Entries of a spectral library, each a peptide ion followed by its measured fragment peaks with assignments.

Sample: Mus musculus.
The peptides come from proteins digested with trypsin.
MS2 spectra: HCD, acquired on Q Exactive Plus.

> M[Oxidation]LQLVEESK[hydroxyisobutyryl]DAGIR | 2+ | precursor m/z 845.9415
m_z: 101.071, RelativeIntensity: 2037, id: Imm-Q
m_z: 152.107, RelativeIntensity: 550
m_z: 169.134, RelativeIntensity: 2368
m_z: 170.118, RelativeIntensity: 1936
m_z: 173.481, RelativeIntensity: 631
m_z: 175.119, RelativeIntensity: 1963, id: y1
m_z: 187.145, RelativeIntensity: 1276
m_z: 197.129, RelativeIntensity: 1057, id: b2-CH4SO
m_z: 214.156, RelativeIntensity: 1229, id: internal LQ-CO
m_z: 216.099, RelativeIntensity: 413
m_z: 224.140, RelativeIntensity: 451
m_z: 229.120, RelativeIntensity: 324, id: internal VE
m_z: 233.132, RelativeIntensity: 5663, id: a2
m_z: 242.150, RelativeIntensity: 1671, id: internal LQ
m_z: 244.093, RelativeIntensity: 377, id: internal DAG
m_z: 252.135, RelativeIntensity: 469
m_z: 258.145, RelativeIntensity: 334
m_z: 261.127, RelativeIntensity: 3117, id: b2
m_z: 278.154, RelativeIntensity: 327
m_z: 280.130, RelativeIntensity: 553
m_z: 297.156, RelativeIntensity: 676
m_z: 324.191, RelativeIntensity: 457
m_z: 325.188, RelativeIntensity: 2451, id: b3-CH4SO
m_z: 341.219, RelativeIntensity: 444, id: internal QLV
m_z: 345.223, RelativeIntensity: 1031, id: y3
m_z: 355.234, RelativeIntensity: 362, id: internal LQL
m_z: 360.198, RelativeIntensity: 369
m_z: 365.220, RelativeIntensity: 486
m_z: 371.175, RelativeIntensity: 541, id: b3-H2O
m_z: 372.161, RelativeIntensity: 588, id: b3-NH3
m_z: 383.230, RelativeIntensity: 770
m_z: 386.216, RelativeIntensity: 560
m_z: 389.187, RelativeIntensity: 8969, id: b3
m_z: 399.237, RelativeIntensity: 336, id: y4-NH3
m_z: 416.262, RelativeIntensity: 5751, id: y4
m_z: 438.271, RelativeIntensity: 872, id: b4-CH4SO
m_z: 457.262, RelativeIntensity: 411
m_z: 458.224, RelativeIntensity: 1537, id: internal K[hydroxyisobutyryl]DAG
m_z: 471.231, RelativeIntensity: 344
m_z: 474.277, RelativeIntensity: 477, id: a4
m_z: 488.254, RelativeIntensity: 393
m_z: 502.272, RelativeIntensity: 1987, id: b4
m_z: 520.226, RelativeIntensity: 402
m_z: 531.294, RelativeIntensity: 970, id: y5
m_z: 601.338, RelativeIntensity: 417, id: b5
m_z: 635.252, RelativeIntensity: 639
m_z: 706.875, RelativeIntensity: 493, id: y12-H2O^2
m_z: 734.318, RelativeIntensity: 575
m_z: 745.424, RelativeIntensity: 596, id: y6
m_z: 805.354, RelativeIntensity: 767
m_z: 832.454, RelativeIntensity: 3293, id: y7
m_z: 943.479, RelativeIntensity: 749, id: y8-H2O
m_z: 961.498, RelativeIntensity: 4001, id: y8
m_z: 991.446, RelativeIntensity: 842
m_z: 1072.529, RelativeIntensity: 1289, id: y9-H2O
m_z: 1090.540, RelativeIntensity: 9999, id: y9
m_z: 1120.483, RelativeIntensity: 530
m_z: 1189.611, RelativeIntensity: 8573, id: y10
m_z: 1233.572, RelativeIntensity: 590
m_z: 1302.694, RelativeIntensity: 5737, id: y11
m_z: 1412.728, RelativeIntensity: 483
m_z: 1413.728, RelativeIntensity: 1348, id: y12-NH3
m_z: 1430.767, RelativeIntensity: 2093
m_z: 1553.822, RelativeIntensity: 451
Posterior probability: 0.90

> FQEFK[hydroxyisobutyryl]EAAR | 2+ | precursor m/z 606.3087
m_z: 104.052, RelativeIntensity: 284
m_z: 110.071, RelativeIntensity: 228
m_z: 120.081, RelativeIntensity: 9999, id: Imm-F
m_z: 127.087, RelativeIntensity: 250
m_z: 129.102, RelativeIntensity: 403
m_z: 130.086, RelativeIntensity: 304
m_z: 136.075, RelativeIntensity: 578
m_z: 147.112, RelativeIntensity: 235
m_z: 152.107, RelativeIntensity: 690
m_z: 156.102, RelativeIntensity: 176
m_z: 158.092, RelativeIntensity: 281, id: y1-NH3
m_z: 165.087, RelativeIntensity: 223
m_z: 165.103, RelativeIntensity: 4218
m_z: 170.118, RelativeIntensity: 1551
m_z: 173.472, RelativeIntensity: 314
m_z: 173.490, RelativeIntensity: 273
m_z: 175.119, RelativeIntensity: 1306, id: y1
m_z: 186.089, RelativeIntensity: 214
m_z: 187.144, RelativeIntensity: 649
m_z: 229.130, RelativeIntensity: 250, id: y2-NH3
m_z: 230.115, RelativeIntensity: 260, id: internal QE-CO
m_z: 231.114, RelativeIntensity: 305
m_z: 240.098, RelativeIntensity: 232, id: internal QE-H2O
m_z: 242.082, RelativeIntensity: 572
m_z: 246.156, RelativeIntensity: 506, id: y2
m_z: 248.141, RelativeIntensity: 177, id: a2
m_z: 249.161, RelativeIntensity: 265
m_z: 258.109, RelativeIntensity: 516, id: internal QE
m_z: 259.108, RelativeIntensity: 1193, id: b2-NH3
m_z: 276.134, RelativeIntensity: 2422, id: b2
m_z: 300.167, RelativeIntensity: 188, id: y3-NH3
m_z: 317.194, RelativeIntensity: 1665, id: y3
m_z: 341.217, RelativeIntensity: 176
m_z: 344.185, RelativeIntensity: 219, id: internal K[hydroxyisobutyryl]E
m_z: 360.152, RelativeIntensity: 177
m_z: 370.142, RelativeIntensity: 265
m_z: 388.152, RelativeIntensity: 204, id: b3-NH3
m_z: 404.222, RelativeIntensity: 233, id: y6^2
m_z: 405.177, RelativeIntensity: 660, id: b3
m_z: 415.221, RelativeIntensity: 239, id: internal K[hydroxyisobutyryl]EA
m_z: 428.228, RelativeIntensity: 265, id: y4-H2O
m_z: 443.953, RelativeIntensity: 172
m_z: 446.237, RelativeIntensity: 2059, id: y4
m_z: 473.241, RelativeIntensity: 324, id: internal EFK[hydroxyisobutyryl]-H2O
m_z: 491.252, RelativeIntensity: 629, id: internal EFK[hydroxyisobutyryl]
m_z: 499.736, RelativeIntensity: 173
m_z: 514.771, RelativeIntensity: 193
m_z: 523.768, RelativeIntensity: 909, id: y8-H2O^2
m_z: 584.275, RelativeIntensity: 188
m_z: 588.791, RelativeIntensity: 311
m_z: 642.367, RelativeIntensity: 214, id: y5-H2O
m_z: 643.342, RelativeIntensity: 271, id: y5-NH3
m_z: 660.372, RelativeIntensity: 2262, id: y5
m_z: 789.420, RelativeIntensity: 365, id: y6-H2O
m_z: 807.440, RelativeIntensity: 3703, id: y6
m_z: 918.473, RelativeIntensity: 852, id: y7-H2O
m_z: 921.033, RelativeIntensity: 177
m_z: 934.440, RelativeIntensity: 246
m_z: 936.483, RelativeIntensity: 8266, id: y7
m_z: 994.487, RelativeIntensity: 200
m_z: 1029.502, RelativeIntensity: 266
m_z: 1047.508, RelativeIntensity: 1594, id: y8-NH3
m_z: 1064.543, RelativeIntensity: 464, id: y8
m_z: 1065.542, RelativeIntensity: 475, id: y8 M+1
Posterior probability: 0.90